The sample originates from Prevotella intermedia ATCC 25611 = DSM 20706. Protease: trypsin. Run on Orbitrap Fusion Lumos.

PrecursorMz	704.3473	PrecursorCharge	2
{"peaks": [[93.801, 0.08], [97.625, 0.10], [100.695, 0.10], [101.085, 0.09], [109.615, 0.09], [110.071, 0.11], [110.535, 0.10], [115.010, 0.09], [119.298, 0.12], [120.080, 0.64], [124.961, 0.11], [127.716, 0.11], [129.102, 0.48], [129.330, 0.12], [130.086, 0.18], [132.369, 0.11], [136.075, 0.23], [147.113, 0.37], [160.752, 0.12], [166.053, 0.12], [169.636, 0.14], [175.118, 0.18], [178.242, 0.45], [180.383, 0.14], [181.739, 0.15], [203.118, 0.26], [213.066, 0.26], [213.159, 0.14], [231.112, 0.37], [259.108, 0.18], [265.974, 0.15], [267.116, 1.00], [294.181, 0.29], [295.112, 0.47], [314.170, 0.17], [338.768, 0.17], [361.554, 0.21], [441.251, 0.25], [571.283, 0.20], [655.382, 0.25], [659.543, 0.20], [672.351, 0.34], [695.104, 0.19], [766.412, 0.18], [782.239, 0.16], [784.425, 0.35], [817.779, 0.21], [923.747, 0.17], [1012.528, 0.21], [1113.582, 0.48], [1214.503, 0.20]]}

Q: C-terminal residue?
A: Lysine [K].

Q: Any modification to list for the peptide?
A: Yes. What should be reported: oxidation on M1.

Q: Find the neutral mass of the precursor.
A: Take the m/z, subtract 1.00728, multiply what remains by 2, and you get 1406.680 Da.

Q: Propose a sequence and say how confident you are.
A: {"M[Oxidation]FTDLETLFFK": 0.99}

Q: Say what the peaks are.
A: {"120.080": "immonium F", "129.102": "y1-H2O", "130.086": "y1-NH3", "147.113": "y1", "231.112": "b2-CH4SO", "267.116": "a2", "294.181": "y2", "295.112": "b2", "441.251": "y3", "655.382": "y5", "672.351": "precursor-CH4SO++", "766.412": "y6-H2O", "784.425": "y6", "1012.528": "y8", "1113.582": "y9"}

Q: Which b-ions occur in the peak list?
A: b2.